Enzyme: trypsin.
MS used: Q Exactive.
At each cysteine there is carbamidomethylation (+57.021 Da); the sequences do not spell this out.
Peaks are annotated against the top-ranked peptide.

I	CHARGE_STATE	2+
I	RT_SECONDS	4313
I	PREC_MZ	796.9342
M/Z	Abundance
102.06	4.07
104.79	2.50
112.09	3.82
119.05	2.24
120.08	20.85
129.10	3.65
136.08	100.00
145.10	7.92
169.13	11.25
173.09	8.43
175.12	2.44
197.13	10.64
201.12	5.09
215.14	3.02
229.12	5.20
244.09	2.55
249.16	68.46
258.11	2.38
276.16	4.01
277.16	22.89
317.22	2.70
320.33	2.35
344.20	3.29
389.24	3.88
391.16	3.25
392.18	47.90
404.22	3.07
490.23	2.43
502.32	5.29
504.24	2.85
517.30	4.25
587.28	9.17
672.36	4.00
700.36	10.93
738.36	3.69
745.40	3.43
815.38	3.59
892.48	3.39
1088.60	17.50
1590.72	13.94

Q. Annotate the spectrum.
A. 276.16 [y2 +EK] | 389.24 [y3 +L] | 502.32 [y4 +L] | 745.40 [y6 +NE] | 892.48 [y7 +F] | 1088.60 [y9 +PV] | 277.16 [b2 +YI] | 392.18 [b3 +D] | 129.10 [y1-H2O] | 249.16 [a2] | 169.13 [internal PV-CO] | 197.13 [internal PV] | 201.12 [internal ID-CO] | 229.12 [internal ID] | 244.09 [internal NE] | 344.20 [internal PVF] | 391.16 [internal FNE] | 490.23 [internal VFNE] | 504.24 [internal FNEL] | 587.28 [internal PVFNE] | 700.36 [internal PVFNEL] | 102.06 [Imm-E] | 120.08 [Imm-F] | 136.08 [Imm-Y]

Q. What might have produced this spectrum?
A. YIDLPVFNELLEK
Confidence: almost certain, 99%

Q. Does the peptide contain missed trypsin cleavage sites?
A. The peptide contains none.

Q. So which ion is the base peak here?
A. Peak at m/z 136.08, assigned Imm-Y: the immonium ion of tyrosine.

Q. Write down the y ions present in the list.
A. y2, y3, y4, y6, y7 and y9.

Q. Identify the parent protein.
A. Lipoprotein (TPE_1219, S6A8F0, Treponema pedis), residues 184 to 196.